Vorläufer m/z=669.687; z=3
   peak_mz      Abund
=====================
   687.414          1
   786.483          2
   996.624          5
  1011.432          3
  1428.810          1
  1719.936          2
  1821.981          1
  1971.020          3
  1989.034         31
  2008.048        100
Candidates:
- EGTYQGHHTPIVQK[+86.0368]GLR (0.35)
Ion assignments:
687.414	y5
786.483	y6
996.624	y8
1011.432	b9
1428.810	y12
1719.936	y14

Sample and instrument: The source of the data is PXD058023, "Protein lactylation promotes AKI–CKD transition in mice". Sample organism: Mus musculus. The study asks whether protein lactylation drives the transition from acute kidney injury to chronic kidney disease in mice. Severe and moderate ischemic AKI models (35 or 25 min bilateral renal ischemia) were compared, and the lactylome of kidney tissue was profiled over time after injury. Experimental condition: material: kidney. Digestion was done with trypsin. Spectra from timsTOF Pro. The peak lists were processed by MaxQuant, which moves fragments of known charge to their 1+ m/z.